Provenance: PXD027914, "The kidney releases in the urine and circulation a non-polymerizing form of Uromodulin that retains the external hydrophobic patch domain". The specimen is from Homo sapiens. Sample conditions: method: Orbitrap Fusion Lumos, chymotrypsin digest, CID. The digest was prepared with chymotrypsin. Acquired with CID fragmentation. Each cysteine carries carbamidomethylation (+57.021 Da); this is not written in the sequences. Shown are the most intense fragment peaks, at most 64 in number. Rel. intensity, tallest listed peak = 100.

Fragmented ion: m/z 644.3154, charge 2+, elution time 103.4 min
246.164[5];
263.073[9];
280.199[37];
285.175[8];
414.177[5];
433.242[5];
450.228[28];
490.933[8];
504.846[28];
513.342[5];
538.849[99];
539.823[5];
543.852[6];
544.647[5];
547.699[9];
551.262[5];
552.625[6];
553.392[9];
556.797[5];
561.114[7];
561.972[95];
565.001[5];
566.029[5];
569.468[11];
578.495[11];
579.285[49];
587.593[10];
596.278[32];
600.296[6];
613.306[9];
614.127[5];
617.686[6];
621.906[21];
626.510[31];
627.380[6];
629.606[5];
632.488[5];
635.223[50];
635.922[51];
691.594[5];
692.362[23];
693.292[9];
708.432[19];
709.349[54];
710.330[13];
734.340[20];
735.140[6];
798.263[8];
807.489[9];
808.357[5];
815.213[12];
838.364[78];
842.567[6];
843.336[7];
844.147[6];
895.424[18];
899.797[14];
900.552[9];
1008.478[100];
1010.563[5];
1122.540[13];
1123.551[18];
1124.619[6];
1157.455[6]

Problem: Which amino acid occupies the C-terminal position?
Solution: That is phenylalanine (F).

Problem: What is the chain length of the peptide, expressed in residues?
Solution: Its length is 11 residues.

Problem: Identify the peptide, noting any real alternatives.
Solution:
1. THDEILEGLNF (99%)

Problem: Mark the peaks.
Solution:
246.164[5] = ?;
263.073[9] = ?;
280.199[37] = ?;
285.175[8] = ?;
414.177[5] = ?;
433.242[5] = ?;
450.228[28] = y4;
490.933[8] = ?;
504.846[28] = ?;
513.342[5] = ?;
538.849[99] = ?;
539.823[5] = ?;
543.852[6] = ?;
544.647[5] = ?;
547.699[9] = ?;
551.262[5] = ?;
552.625[6] = ?;
553.392[9] = ?;
556.797[5] = ?;
561.114[7] = ?;
561.972[95] = ?;
565.001[5] = ?;
566.029[5] = ?;
569.468[11] = ?;
578.495[11] = ?;
579.285[49] = y5;
587.593[10] = ?;
596.278[32] = b5;
600.296[6] = ?;
613.306[9] = ?;
614.127[5] = ?;
617.686[6] = ?;
621.906[21] = ?;
626.510[31] = ?;
627.380[6] = ?;
629.606[5] = ?;
632.488[5] = ?;
635.223[50] = ?;
635.922[51] = ?;
691.594[5] = ?;
692.362[23] = y6;
693.292[9] = ?;
708.432[19] = ?;
709.349[54] = b6;
710.330[13] = ?;
734.340[20] = ?;
735.140[6] = ?;
798.263[8] = ?;
807.489[9] = ?;
808.357[5] = ?;
815.213[12] = ?;
838.364[78] = b7;
842.567[6] = ?;
843.336[7] = ?;
844.147[6] = ?;
895.424[18] = b8;
899.797[14] = ?;
900.552[9] = ?;
1008.478[100] = b9;
1010.563[5] = ?;
1122.540[13] = b10;
1123.551[18] = b10 M+1;
1124.619[6] = ?;
1157.455[6] = ?

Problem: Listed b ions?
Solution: b5, b6, b7, b8, b9 and b10.

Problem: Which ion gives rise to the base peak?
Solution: The peak at m/z 1008.478 comes from b9, that is, the first 9 residues (THDEILEGL), charge 1+.

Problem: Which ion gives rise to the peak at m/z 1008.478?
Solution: The ion b9 accounts for m/z 1008.478: the first 9 residues (THDEILEGL), charge 1+.

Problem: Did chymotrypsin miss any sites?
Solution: 2 left uncut: after L6 and L9.